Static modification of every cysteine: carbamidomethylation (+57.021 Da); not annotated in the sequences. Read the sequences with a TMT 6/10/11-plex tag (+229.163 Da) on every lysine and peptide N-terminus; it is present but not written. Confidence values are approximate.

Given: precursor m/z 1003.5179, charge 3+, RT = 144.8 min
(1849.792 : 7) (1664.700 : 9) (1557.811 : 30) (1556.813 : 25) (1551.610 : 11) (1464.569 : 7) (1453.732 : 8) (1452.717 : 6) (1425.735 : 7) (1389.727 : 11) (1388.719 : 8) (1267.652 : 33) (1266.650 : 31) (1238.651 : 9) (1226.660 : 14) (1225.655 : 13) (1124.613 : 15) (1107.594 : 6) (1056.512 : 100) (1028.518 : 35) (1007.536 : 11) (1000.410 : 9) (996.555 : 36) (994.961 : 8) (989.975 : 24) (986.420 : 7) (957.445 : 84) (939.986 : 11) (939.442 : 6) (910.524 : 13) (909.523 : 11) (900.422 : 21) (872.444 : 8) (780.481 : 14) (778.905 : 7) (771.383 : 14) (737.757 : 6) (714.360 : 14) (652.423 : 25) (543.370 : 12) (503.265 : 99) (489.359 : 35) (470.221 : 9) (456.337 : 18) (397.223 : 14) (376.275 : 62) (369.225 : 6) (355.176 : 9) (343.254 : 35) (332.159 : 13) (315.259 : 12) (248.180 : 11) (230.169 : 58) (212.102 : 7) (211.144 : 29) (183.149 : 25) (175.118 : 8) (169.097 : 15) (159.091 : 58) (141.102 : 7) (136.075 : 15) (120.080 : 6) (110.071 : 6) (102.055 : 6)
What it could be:
#1 TGDPNGEGVPLWPAYTQSEQYLK | 0.99
Error: -0.5 ppm; Matched intensity: 80%; Bond coverage: 17 of 22; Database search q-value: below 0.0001; Measured neutral mass: 3007.532 Da; Order not fixed by the main ion series: T1-D3, P4-N5, P10-L11, P13-A14
Fragment assignments: [(102.055, "E immonium"), (136.075, "Y immonium"), (141.102, "internal PA-CO"), (159.091, "W immonium"), (169.097, "internal PA"), (183.149, "internal PL-CO"), (211.144, "internal PL"), (212.102, "internal PN"), (230.169, "tag ion"), (332.159, "internal PAY"), (355.176, "internal WPA"), (376.275, "y1"), (397.223, "internal PLW"), (489.359, "y2"), (503.265, "b3"), (652.423, "y3"), (714.360, "b5"), (771.383, "b6"), (778.905, "y11²⁺"), (780.481, "y4"), (900.422, "b7"), (909.523, "y5"), (939.442, "b8-H2O"), (957.445, "b8"), (996.555, "y6"), (1028.518, "a9"), (1056.512, "b9"), (1107.594, "y7-NH3"), (1124.613, "y7"), (1225.655, "y8"), (1226.660, "y8 13C"), (1238.651, "a11"), (1266.650, "b11"), (1267.652, "b11 13C"), (1388.719, "y9"), (1389.727, "y9 13C"), (1452.717, "b12"), (1453.732, "b12 13C"), (1556.813, "y11"), (1557.811, "y11 13C")]

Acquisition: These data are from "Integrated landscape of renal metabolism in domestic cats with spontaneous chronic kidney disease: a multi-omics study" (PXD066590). Species sampled: Felis catus. Conditions of this sample: material: kidney cortex. The protease used was trypsin. Mass spectrometer: Orbitrap Fusion Lumos.